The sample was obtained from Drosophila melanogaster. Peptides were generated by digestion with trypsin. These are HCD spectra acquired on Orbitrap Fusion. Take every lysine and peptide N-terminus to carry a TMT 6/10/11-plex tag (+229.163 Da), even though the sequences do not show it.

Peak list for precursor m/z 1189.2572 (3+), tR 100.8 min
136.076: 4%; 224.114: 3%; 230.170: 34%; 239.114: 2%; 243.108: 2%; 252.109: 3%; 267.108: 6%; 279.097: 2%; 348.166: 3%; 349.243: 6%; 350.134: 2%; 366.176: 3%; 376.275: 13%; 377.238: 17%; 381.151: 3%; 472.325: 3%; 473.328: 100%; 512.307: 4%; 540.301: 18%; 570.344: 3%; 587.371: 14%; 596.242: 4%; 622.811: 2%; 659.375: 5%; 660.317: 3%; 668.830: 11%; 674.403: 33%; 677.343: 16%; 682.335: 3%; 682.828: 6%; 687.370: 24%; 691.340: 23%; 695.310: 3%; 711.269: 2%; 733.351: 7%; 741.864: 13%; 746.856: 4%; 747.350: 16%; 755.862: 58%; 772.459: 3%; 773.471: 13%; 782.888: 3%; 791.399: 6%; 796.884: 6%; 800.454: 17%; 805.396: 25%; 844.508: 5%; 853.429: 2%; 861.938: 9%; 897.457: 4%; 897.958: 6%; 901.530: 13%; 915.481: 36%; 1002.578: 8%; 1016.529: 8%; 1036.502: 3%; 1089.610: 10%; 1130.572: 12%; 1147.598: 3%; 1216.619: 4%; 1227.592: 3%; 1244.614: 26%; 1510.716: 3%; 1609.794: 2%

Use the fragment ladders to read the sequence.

The neutral mass calculated from the precursor m/z 1189.2572 and charge 3+ is 3564.750 Da.

y series read C-terminus first; origin at water plus a proton (19.018):
y1 376.275: +357.257 = K(+229.16)
y2 473.328: +97.053 = P
y3 587.371: +114.043 = N
y4 674.403: +87.032 = S
y5 773.471: +99.068 = V
y6 844.508: +71.037 = A
y7 901.530: +57.022 = G
y8 1002.578: +101.048 = T
y9 1089.610: +87.032 = S
Subtracting the last y ion from MH+: 2476.15 = a stretch that the mass alone does not identify

In the b series, reading runs from the N-terminus and begins at a proton (1.007):
b1 377.238: +376.231 = F with the terminal +229.16
b2 540.301: +163.063 = Y
b3 687.370: +147.069 = F
b4 800.454: +113.084 = L/I
b5 915.481: +115.027 = D
b6 1016.529: +101.048 = T
b7 1130.572: +114.043 = N
b8 1244.614: +114.042 = N
b10 1510.716: +266.102 = a gap (could be E + H, in either order)
b11 1609.794: +99.078 = V

Given the precursor mass, the b ion at 1609.794 and the y ion at 1089.610 break bonds that are 867.36 apart: a stretch that the mass alone does not identify

Sequence with mass gaps: FYFLDTNN{266.102}V{867.36}STGAVSNPK. L is written for L/I.

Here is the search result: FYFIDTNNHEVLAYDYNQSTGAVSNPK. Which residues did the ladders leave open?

266.102 Da is HE, whose residues add up to 266.102.
867.36 Da is LAYDYNQ, whose residues add up to 867.376.
Peptide mass: 3564.757 Da (calculated).

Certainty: almost certain
Ion assignments:
  136.076 imm. Y
  224.114 int(NH-CO)
  230.170 whole tag
  239.114 int(HE-CO)
  243.108 int(NQ)
  252.109 int(NH)
  267.108 int(HE)
  279.097 int(YD)
  348.166 int(HEV-H2O)
  349.243 a1
  350.134 int(AYD)
  366.176 int(HEV)
  376.275 y1
  377.238 b1
  381.151 int(NHE)
  473.328 y2
  512.307 a2
  540.301 b2
  570.344 y3-NH3
  587.371 y3
  659.375 a3
  674.403 y4
  682.335 b9-H2O^2
  682.828 b9-NH3^2
  687.370 b3
  691.340 b9^2
  746.856 b10-H2O^2
  747.350 b10-NH3^2
  755.862 b10^2
  772.459 a4
  773.471 y5
  796.884 b11-NH3^2
  800.454 b4
  805.396 b11^2
  844.508 y6
  853.429 b12-NH3^2
  861.938 b12^2
  897.457 b13^2
  897.958 b13^2 iso1
  901.530 y7
  915.481 b5
  1002.578 y8
  1016.529 b6
  1036.502 b15^2
  1089.610 y9
  1130.572 b7
  1216.619 a8
  1227.592 b8-NH3
  1244.614 b8
  1510.716 b10
  1609.794 b11